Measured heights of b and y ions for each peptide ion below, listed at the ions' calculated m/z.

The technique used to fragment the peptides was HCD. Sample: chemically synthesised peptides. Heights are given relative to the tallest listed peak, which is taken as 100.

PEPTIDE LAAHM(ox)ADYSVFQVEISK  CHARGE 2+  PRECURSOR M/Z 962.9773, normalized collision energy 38
147.1128(65) = y1
185.1284(18) = b2
234.1448(100) = y2
347.2289(31) = y3
393.2245(50) = b4
476.2715(65) = y4
540.2599(30) = b5
575.3399(15) = y5
611.2970(14) = b6
726.3239(22) = b7
835.3981(5) = y14++
850.4669(16) = y7
889.3873(24) = b8
976.4193(23) = b9
1036.5674(8) = y9
1075.4877(24) = b10
1222.5562(8) = b11
1314.6576(5) = y11
1385.6947(17) = y12

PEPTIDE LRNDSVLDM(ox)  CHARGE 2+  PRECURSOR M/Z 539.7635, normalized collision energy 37
166.0532(100) = y1
270.1924(7) = b2
281.0802(88) = y2
293.6508(2) = b5++
384.2354(2) = b3
394.1642(9) = y3
499.2623(50) = b4
586.2944(61) = b5
685.3628(87) = b6
798.4468(47) = b7
913.4738(65) = b8

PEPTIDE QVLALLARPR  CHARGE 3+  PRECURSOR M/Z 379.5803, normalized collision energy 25
175.1190(1) = y1
228.1343(2) = b2
250.1586(1) = y4++
272.1717(2) = y2
306.7007(9) = y5++
363.2427(29) = y6++
398.7612(78) = y7++
455.3033(100) = y8++
499.3099(1) = y4
504.8375(8) = y9++
612.3940(1) = y5